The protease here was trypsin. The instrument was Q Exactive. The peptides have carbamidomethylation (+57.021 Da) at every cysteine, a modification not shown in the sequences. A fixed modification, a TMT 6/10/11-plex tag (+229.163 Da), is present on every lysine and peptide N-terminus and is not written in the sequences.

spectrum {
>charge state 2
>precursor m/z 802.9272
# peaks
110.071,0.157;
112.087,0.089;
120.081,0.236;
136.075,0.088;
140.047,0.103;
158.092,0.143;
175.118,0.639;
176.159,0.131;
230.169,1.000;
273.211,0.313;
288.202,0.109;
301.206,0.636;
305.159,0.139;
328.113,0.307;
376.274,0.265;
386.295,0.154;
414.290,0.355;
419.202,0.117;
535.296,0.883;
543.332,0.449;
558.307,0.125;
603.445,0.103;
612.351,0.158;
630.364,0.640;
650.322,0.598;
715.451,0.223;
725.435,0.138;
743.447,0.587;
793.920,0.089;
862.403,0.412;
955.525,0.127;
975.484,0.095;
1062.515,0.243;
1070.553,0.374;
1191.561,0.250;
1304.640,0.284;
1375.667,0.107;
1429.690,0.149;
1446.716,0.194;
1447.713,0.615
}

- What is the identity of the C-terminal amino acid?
  R (arginine).

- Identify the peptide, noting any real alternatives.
  AIESIPDDVNFR
Assignment confidence: 99%

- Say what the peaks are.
  112.087 [imm R-NH3], 120.081 [imm F], 158.092 [y1-NH3], 175.118 [y1], 230.169 [intact tag], 273.211 [a1], 301.206 [b1], 305.159 [y2-NH3], 328.113 [int(PDD)], 386.295 [a2], 414.290 [b2], 419.202 [y3-NH3], 535.296 [y4], 543.332 [b3], 612.351 [b4-H2O], 630.364 [b4], 650.322 [y5], 715.451 [a5], 725.435 [b5-H2O], 743.447 [b5], 793.920 [prec-H2O++], 862.403 [y7], 955.525 [b7], 975.484 [y8], 1062.515 [y9], 1070.553 [b8], 1191.561 [y10], 1304.640 [y11]

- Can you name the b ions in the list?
  b1, b2, b3, b4, b5, b7 and b8.

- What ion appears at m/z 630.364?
  The peak at m/z 630.364 is assigned to b4, which represents the first 4 residues (AIES), charge 1+.